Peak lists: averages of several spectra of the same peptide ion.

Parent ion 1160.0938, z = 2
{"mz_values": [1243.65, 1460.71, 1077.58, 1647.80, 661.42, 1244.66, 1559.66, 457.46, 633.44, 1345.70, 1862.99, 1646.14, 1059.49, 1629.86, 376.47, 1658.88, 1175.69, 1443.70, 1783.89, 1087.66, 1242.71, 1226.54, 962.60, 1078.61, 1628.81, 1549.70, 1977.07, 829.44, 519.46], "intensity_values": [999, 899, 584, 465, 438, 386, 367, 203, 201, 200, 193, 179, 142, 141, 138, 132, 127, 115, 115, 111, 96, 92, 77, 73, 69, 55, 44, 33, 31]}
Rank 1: [TMT6plex]-NIGFVSNDVGLDADHC[Carbamidomethyl]K[TMT6plex]
Conf.: almost certain, 99%
Other candidates: none
Modifications: a TMT 6/10/11-plex tag on the N-terminus, carbamidomethylation on C16 and a TMT 6/10/11-plex tag on K17; Formula: C94[13C]8H161N25[15N]2O32S; Calculated monoisotopic mass: 2318.1731 Da; Explained intensity: 77%; Bonds covered: 10 of 16; Order taken from the database: N1-I2, G3-F4, S6-D8, A13-H15
Labelled peaks: {"376.47": "y1", "457.46": "b2", "519.46": "y2-NH3", "633.44": "a4", "661.42": "b4", "829.44": "b6-H2O", "1059.49": "b8-NH3", "1087.66": "y7", "1175.69": "b9", "1226.54": "y9-NH3", "1243.65": "y9", "1244.66": "y9+i", "1345.70": "b11", "1443.70": "b12-NH3", "1460.71": "b12", "1559.66": "y12", "1628.81": "b14-H2O", "1629.86": "b14-NH3", "1658.88": "y13", "1783.89": "b15", "1862.99": "y15"}

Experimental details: The sample material stems from Zea mays. Fragmentation mode: CID. The fragment scans are low resolution (about ±0.5 m/z).